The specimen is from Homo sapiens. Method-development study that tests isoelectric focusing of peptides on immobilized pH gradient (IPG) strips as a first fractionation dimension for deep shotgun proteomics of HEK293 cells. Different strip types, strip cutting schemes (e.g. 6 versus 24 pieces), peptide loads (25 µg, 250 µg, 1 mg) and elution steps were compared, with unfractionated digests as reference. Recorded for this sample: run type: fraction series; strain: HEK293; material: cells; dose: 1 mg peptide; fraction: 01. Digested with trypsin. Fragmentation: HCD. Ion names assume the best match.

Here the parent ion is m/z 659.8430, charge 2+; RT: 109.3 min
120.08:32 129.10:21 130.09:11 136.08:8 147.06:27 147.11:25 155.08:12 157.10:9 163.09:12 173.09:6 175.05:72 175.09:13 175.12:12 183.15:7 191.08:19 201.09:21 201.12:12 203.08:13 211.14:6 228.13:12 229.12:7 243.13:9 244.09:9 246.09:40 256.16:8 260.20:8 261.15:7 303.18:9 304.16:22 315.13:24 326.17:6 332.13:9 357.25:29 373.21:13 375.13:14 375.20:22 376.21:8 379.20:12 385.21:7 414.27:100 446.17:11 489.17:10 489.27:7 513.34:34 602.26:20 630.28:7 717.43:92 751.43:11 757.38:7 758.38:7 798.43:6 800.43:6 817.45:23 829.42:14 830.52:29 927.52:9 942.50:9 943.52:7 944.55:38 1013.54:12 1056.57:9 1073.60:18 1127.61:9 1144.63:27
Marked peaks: 147.11 [y1 +K], 260.20 [y2 +L], 357.25 [y3 +P], 414.27 [y4 +G], 513.34 [y5 +V], 717.43 [y7 +GF], 944.55 [y9 +NL], 1073.60 [y10 +E], 1144.63 [y11 +A], 175.05 [b1 +(+43.01)-M], 246.09 [b2 +A], 375.13 [b3 +E], 489.17 [b4 +N], 602.26 [b5 +L], 129.10 [y1-H2O], 130.09 [y1-NH3], 927.52 [y9-NH3], 1056.57 [y10-NH3], 1127.61 [y11-NH3], 147.06 [a1], 155.08 [int GP], 157.10 [int VG], 173.09 [int AE-CO], 183.15 [int PL-CO], 201.09 [int AE], 211.14 [int PL], 228.13 [int NL], 244.09 [int EN], 304.16 [int GFV], 315.13 [int AEN], 120.08 [imm. F]
Peptide: (+43.01)-MAENLGFVGPLK
Confidence: firm
Modified residues: carbamylation on the N-terminus; Formula: C59H95N15O17S; Precursor error: -2.8 ppm; Source protein: Succinate--CoA ligase [GDP-forming] subunit beta, mitochondrial (SUCLG2, Q96I99); Protein's organism: Homo sapiens; Residues whose order the peaks leave open: G6-F7